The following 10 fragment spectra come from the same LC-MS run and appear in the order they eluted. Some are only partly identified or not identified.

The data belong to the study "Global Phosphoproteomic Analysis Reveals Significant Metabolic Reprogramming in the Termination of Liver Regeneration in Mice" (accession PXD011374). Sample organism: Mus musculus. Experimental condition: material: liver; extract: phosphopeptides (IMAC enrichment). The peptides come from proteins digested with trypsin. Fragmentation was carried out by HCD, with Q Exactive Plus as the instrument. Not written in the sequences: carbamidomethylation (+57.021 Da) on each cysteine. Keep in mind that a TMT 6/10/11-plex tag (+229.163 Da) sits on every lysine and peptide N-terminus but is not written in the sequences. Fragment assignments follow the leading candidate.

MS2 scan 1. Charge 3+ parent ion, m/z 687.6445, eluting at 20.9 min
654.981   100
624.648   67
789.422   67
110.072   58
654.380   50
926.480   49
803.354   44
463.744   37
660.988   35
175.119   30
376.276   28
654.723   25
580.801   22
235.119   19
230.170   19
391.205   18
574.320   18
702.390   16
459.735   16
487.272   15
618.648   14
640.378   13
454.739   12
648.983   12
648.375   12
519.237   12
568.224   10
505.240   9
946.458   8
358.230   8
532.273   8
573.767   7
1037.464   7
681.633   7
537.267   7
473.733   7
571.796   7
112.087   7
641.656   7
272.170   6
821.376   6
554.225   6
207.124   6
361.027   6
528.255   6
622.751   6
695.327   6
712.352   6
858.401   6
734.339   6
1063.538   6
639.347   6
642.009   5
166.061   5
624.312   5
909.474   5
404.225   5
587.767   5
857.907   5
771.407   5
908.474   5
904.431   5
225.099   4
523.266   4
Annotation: 175.119 -> y1 +R, 404.225 -> y3 +TQ, 702.390 -> y6 +QGL, 789.422 -> y7 +S, 926.480 -> y8 +H, 463.744 -> y8++, 1063.538 -> y9 +H, 532.273 -> y9++, 580.801 -> y10++ +P, 358.230 -> b1 +Q, 487.272 -> b2 +E, 734.339 -> b4 +SC, 568.224 -> b7++ +S[+79.9663]PH, 771.407 -> y7-H2O, 908.474 -> y8-H2O, 454.739 -> y8-H2O++, 523.266 -> y9-H2O++, 571.796 -> y10-H2O++, 695.327 -> y12-H3PO4++, 803.354 -> b5-H3PO4, 1037.464 -> b7-H3PO4, 519.237 -> b7-H3PO4++, 587.767 -> b8-H3PO4++, 654.981 -> precursor-H3PO4+++, 207.124 -> int PH-CO, 225.099 -> int HS, 235.119 -> int PH, 110.072 -> immonium H, 112.087 -> immonium R-NH3, 230.170 -> whole tag, 909.474 -> y8-H2O isotope
Plausible peptides:
* QESCS[+79.9663]PHHSQGLTQR, 0.95
Chemical formula: C77[13C]4H131N27[15N]O31PS; Error: +0.9 ppm; Measured neutral mass: 2059.912 Da

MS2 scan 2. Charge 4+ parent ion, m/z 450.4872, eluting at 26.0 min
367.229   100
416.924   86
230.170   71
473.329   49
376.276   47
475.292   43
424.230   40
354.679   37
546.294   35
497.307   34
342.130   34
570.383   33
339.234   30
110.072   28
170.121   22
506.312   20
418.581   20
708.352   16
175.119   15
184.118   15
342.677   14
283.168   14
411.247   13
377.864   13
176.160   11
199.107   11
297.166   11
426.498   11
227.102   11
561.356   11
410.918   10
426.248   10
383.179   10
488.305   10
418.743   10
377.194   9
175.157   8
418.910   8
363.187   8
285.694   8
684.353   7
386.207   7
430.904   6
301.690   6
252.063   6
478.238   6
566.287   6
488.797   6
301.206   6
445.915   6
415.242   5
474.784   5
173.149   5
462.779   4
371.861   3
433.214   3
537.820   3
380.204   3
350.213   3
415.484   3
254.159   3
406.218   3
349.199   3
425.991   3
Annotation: 376.276 -> y1 +K, 473.329 -> y2 +P, 570.383 -> y3 +P, 285.694 -> y3++, 546.294 -> y7++, 478.238 -> y10+++ +PED, 367.229 -> b1 +H, 184.118 -> b1++, 297.166 -> b3++ +PE, 708.352 -> b4 +D, 354.679 -> b4++, 497.307 -> y7-H3PO4++, 566.287 -> b8-H3PO4++, 339.234 -> a1, 425.991 -> precursor-H3PO4++++, 199.107 -> int PE-CO, 227.102 -> int PE, 254.159 -> int PR, 342.130 -> int PED, 110.072 -> immonium H, 230.170 -> whole tag
Plausible peptides:
* HPEDPRTS[+79.9663]PPK, 0.85
* HPEDPRT[+79.9663]SPPK, 0.10
Positional isomers that this scan does not fully resolve.
Chemical formula: C70[13C]8H126N19[15N]2O25P; Error: +0.9 ppm; Measured neutral mass: 1797.920 Da

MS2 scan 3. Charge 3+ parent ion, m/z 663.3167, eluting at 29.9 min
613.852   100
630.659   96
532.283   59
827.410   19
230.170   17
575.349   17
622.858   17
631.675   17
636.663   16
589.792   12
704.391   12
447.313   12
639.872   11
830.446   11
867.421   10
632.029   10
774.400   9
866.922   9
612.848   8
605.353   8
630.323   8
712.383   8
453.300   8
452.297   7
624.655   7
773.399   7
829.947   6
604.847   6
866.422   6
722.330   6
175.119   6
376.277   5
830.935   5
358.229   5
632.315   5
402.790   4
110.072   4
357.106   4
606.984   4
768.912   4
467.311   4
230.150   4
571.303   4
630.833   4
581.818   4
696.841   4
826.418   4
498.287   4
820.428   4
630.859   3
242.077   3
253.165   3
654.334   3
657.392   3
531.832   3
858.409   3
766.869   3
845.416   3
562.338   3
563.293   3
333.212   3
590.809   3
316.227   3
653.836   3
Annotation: 447.313 -> y2 +KA, 562.338 -> y3 +D, 820.428 -> y5 +EE, 532.283 -> y7++ +SR, 589.792 -> y8++ +D, 696.841 -> y10++ +VD, 358.229 -> b1 +Q, 766.869 -> y12-H3PO4++, 498.287 -> b3-H3PO4, 712.383 -> b5-H3PO4, 827.410 -> b6-H3PO4, 722.330 -> b11-H3PO4++, 630.659 -> precursor-H3PO4+++, 230.170 -> whole tag
Plausible peptides:
* QAS[+79.9663]VDDSREEDKA, 0.99
Chemical formula: C72[13C]8H133N20[15N]2O34P; Error: -0.9 ppm; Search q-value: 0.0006; Measured neutral mass: 1986.928 Da

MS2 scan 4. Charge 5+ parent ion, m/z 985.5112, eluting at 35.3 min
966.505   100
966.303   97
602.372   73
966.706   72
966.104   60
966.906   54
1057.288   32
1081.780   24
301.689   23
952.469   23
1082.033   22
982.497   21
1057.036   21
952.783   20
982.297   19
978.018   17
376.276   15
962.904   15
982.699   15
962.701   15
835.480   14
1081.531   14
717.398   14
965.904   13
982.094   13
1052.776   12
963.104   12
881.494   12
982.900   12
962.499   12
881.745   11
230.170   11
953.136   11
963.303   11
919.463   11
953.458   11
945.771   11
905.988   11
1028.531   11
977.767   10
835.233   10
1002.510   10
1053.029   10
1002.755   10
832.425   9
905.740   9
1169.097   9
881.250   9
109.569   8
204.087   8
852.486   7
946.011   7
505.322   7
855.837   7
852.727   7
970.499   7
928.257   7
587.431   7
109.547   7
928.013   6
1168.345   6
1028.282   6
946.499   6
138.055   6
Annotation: 376.276 -> y1 +K, 505.322 -> y2 +E, 602.372 -> y3 +P, 301.689 -> y3++, 717.398 -> y4 +D, 832.425 -> y5 +D, 919.463 -> y6 +S, 587.431 -> b1 +K, 230.170 -> whole tag
Plausible peptides:
* KPQKPVKEEQS[+79.9663]GPVDEKGNDSDGEAESDDPEK, 0.30
* KPQKPVKEEQSGPVDEKGNDS[+79.9663]DGEAESDDPEK, 0.25
Positional isomers that this scan does not fully resolve.
Measured neutral mass: 4922.520 Da

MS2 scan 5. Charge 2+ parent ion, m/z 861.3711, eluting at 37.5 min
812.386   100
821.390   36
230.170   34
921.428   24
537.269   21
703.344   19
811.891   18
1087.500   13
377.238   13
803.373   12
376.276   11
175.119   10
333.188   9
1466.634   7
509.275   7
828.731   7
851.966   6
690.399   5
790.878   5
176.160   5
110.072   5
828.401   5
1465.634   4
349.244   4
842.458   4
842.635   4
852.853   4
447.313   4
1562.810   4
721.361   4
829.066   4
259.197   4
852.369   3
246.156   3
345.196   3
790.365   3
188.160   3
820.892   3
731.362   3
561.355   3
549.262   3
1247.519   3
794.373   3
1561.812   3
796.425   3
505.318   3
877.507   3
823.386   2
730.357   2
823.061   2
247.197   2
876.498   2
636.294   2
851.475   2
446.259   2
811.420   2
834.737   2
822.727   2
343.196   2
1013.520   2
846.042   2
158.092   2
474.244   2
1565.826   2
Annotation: 175.119 -> y1 +R, 333.188 -> y3 +GT, 549.262 -> y5 +SE, 636.294 -> y6 +S, 921.428 -> y9 +PST, 377.238 -> b1 +F, 537.269 -> b2 +C, 158.092 -> y1-NH3, 1087.500 -> y11-H3PO4, 703.344 -> b4-H3PO4, 349.244 -> a1, 509.275 -> a2, 812.386 -> precursor-H3PO4++, 852.369 -> precursor-H2O++, 852.853 -> precursor-NH3++, 230.170 -> whole tag
Plausible peptides:
* FCPS[+79.9663]PSTSSEGTR, 0.98
Chemical formula: C65[13C]4H110N18[15N]O28PS; Error: -3.1 ppm; Measured neutral mass: 1720.728 Da

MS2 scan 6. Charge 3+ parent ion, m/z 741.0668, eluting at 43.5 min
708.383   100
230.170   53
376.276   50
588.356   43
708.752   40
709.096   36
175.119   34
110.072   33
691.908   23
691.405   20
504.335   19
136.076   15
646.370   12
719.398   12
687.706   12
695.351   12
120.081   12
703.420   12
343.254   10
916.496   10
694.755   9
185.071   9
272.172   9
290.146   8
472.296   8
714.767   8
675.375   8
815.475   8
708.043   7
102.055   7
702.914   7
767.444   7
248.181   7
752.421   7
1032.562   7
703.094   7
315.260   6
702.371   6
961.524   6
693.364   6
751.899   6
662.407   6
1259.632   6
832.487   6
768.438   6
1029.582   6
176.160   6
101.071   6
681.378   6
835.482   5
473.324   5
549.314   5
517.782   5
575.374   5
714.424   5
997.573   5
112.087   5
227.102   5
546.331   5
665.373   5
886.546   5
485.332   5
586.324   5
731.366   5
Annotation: 376.276 -> y1 +K, 588.356 -> y3 +PD, 719.398 -> y4 +M, 832.487 -> y5 +L, 961.524 -> y6 +E, 1032.562 -> y7 +A, 751.899 -> b11++, 702.371 -> y4-NH3, 517.782 -> b7-H2O++, 546.331 -> b8-H3PO4++, 646.370 -> b10-H3PO4++, 702.914 -> b11-H3PO4++, 768.438 -> b12-H3PO4++, 102.055 -> immonium E, 110.072 -> immonium H, 112.087 -> immonium R-NH3, 230.170 -> whole tag, 703.420 -> b11-H3PO4++ isotope
Plausible peptides:
* RS[+79.9663]SVLVTHAELMPDK, 0.40
* RSS[+79.9663]VLVTHAELMPDK, 0.30
* RSSVLVT[+79.9663]HAELMPDK, 0.20
Positional isomers that this scan does not fully resolve.
Measured neutral mass: 2220.179 Da

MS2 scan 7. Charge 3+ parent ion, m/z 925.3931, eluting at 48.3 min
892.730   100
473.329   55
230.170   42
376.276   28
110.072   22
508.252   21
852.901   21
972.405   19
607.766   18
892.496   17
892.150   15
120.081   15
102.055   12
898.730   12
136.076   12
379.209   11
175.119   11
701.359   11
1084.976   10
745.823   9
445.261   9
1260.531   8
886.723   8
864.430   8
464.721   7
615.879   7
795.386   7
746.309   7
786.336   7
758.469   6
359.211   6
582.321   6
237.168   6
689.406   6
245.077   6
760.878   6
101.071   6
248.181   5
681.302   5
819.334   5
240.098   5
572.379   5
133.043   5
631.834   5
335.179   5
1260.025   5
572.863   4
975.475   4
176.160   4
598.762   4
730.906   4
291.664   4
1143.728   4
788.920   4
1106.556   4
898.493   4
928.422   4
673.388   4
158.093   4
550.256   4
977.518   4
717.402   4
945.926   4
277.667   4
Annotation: 175.119 -> y1 +R, 379.209 -> y3 +FG, 508.252 -> y4 +E, 786.336 -> y6 +YD, 972.405 -> y8 +GE, 359.211 -> b1 +E, 701.359 -> b4 +NVE, 864.430 -> b5 +Y, 977.518 -> b6 +I, 1106.556 -> b7 +E, 631.834 -> b8++ +R, 760.878 -> b10++ +EE, 158.093 -> y1-NH3, 795.386 -> b11-H3PO4++, 852.901 -> b12-H3PO4++, 945.926 -> b14-H3PO4++, 1084.976 -> b16-H3PO4++, 445.261 -> a2, 892.730 -> precursor-H3PO4+++, 245.077 -> int DE, 102.055 -> immonium E, 120.081 -> immonium F, 136.076 -> immonium Y, 230.170 -> whole tag
Plausible peptides:
* ENVEYIEREES[+79.9663]DGEYDEFGR, 0.99
Chemical formula: C112[13C]4H170N28[15N]O48P; Error: -0.7 ppm; Measured neutral mass: 2773.157 Da

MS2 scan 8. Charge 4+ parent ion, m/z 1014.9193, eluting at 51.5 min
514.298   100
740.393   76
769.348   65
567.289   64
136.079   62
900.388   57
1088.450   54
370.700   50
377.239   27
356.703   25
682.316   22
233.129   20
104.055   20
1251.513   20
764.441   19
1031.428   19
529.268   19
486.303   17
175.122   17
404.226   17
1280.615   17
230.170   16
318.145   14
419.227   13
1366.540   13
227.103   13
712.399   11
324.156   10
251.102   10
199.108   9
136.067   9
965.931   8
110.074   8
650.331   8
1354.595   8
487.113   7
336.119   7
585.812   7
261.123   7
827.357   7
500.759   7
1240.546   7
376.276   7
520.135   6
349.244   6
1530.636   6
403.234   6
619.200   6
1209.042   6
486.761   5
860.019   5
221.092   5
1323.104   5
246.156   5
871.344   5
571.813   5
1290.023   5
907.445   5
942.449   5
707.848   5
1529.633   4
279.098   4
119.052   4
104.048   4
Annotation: 246.156 -> y2 +AR, 404.226 -> y4 +GT, 567.289 -> y5 +Y, 682.316 -> y6 +D, 769.348 -> y7 +S, 900.388 -> y8 +M, 1031.428 -> y9 +M, 1088.450 -> y10 +G, 1251.513 -> y11 +Y, 1366.540 -> y12 +D, 377.239 -> b1 +F, 514.298 -> b2 +H, 740.393 -> b4 +PE, 370.700 -> b4++, 419.227 -> b5++ +P, 500.759 -> b6++ +Y, 529.268 -> b7++ +G, 585.812 -> b8++ +L, 650.331 -> b9++ +E, 707.848 -> b10++ +D, 907.445 -> b13++ +DQR, 860.019 -> b19+++, 1240.546 -> b19-H3PO4++, 1354.595 -> b21-H3PO4++, 349.244 -> a1, 486.303 -> a2, 712.399 -> a4, 199.108 -> int PE-CO, 221.092 -> int YG, 227.103 -> int PE, 233.129 -> int PY-CO, 251.102 -> int YD-CO, 261.123 -> int PY, 279.098 -> int YD, 318.145 -> int PYG, 324.156 -> int PEP, 336.119 -> int GYD, 230.170 -> whole tag
Plausible peptides:
* FHPEPYGLEDDQRS[+79.9663]M[+15.9949]GYDDLDYGMMSDYGTAR, 0.98
Chemical formula: C168[13C]4H248N42[15N]O63PS3; Error: -1.2 ppm; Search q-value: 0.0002; Measured neutral mass: 4055.648 Da

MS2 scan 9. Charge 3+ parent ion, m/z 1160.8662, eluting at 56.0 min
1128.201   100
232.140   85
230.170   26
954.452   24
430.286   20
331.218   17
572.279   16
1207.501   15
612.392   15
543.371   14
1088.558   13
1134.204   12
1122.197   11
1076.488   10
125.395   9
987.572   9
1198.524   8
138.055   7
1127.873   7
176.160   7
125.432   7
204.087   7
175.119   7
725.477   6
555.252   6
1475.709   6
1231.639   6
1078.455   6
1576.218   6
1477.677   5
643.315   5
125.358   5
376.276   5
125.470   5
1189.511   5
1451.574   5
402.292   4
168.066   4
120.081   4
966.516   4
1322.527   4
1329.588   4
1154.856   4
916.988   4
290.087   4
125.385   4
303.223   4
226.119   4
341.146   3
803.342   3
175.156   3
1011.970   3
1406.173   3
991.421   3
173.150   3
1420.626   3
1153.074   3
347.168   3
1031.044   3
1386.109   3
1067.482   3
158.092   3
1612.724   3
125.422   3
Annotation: 175.119 -> y1 +R, 232.140 -> y2 +G, 347.168 -> y3 +D, 572.279 -> y5 +PQ, 643.315 -> y6 +A, 803.342 -> y7 +C, 991.421 -> y9 +ST, 1078.455 -> y10 +S, 1207.501 -> y11 +E, 1322.527 -> y12 +D, 1451.574 -> y13 +E, 954.452 -> y15++ +KV, 1011.970 -> y16++ +D, 1076.488 -> y17++ +E, 1198.524 -> y19++ +ED, 1386.109 -> y22++ +LFD, 331.218 -> b1 +T, 430.286 -> b2 +V, 543.371 -> b3 +L, 158.092 -> y1-NH3, 555.252 -> y5-NH3, 1067.482 -> y17-H2O++, 1420.626 -> y23-H3PO4++, 612.392 -> b4-H3PO4, 725.477 -> b5-H3PO4, 987.572 -> b7-H3PO4, 1231.639 -> b9-H3PO4, 1475.709 -> b11-H3PO4, 916.988 -> b12-H3PO4++, 966.516 -> b13-H3PO4++, 1031.044 -> b14-H3PO4++, 1088.558 -> b15-H3PO4++, 1153.074 -> b16-H3PO4++, 1406.173 -> b21-H3PO4++, 303.223 -> a1, 402.292 -> a2, 1128.201 -> precursor-H3PO4+++, 1154.856 -> precursor-H2O+++, 226.119 -> int PQ, 341.146 -> int PQD, 120.081 -> immonium F, 230.170 -> whole tag
Plausible peptides:
* TVLS[+79.9663]LFDEDEDKVEDESSTCAPQDGR, 0.99
Chemical formula: C136[13C]8H229N34[15N]2O59PS; Error: +2.1 ppm; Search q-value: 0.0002; Measured neutral mass: 3479.577 Da

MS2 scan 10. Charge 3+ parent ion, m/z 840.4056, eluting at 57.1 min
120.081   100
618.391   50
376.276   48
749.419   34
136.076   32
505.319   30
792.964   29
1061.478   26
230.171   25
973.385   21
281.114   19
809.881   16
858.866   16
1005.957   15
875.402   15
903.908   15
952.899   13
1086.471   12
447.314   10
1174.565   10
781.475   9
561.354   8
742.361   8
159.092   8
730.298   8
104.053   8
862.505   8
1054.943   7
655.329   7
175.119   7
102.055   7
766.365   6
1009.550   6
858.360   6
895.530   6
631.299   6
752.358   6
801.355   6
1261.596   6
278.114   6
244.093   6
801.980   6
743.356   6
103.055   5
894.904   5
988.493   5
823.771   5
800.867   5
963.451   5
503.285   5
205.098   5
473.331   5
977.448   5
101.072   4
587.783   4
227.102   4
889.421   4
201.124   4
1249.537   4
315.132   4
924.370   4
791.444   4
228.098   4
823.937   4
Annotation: 376.276 -> y1 +K, 447.314 -> y2 +A, 561.354 -> y3 +N, 749.419 -> y5 +MG, 862.505 -> y6 +I, 655.329 -> b3 +YFD, 742.361 -> b4 +S, 1061.478 -> b7 +FGD, 1174.565 -> b8 +L, 1261.596 -> b9 +S, 104.053 -> immonium M, 120.081 -> immonium F, 136.076 -> immonium Y, 230.171 -> whole tag
Plausible peptides:
* YFDSFGDLSSAS[+79.9663]AIMGNAK, 0.60
* YFDSFGDLSS[+79.9663]ASAIMGNAK, 0.35
Positional isomers that this scan does not fully resolve.
Measured neutral mass: 2518.195 Da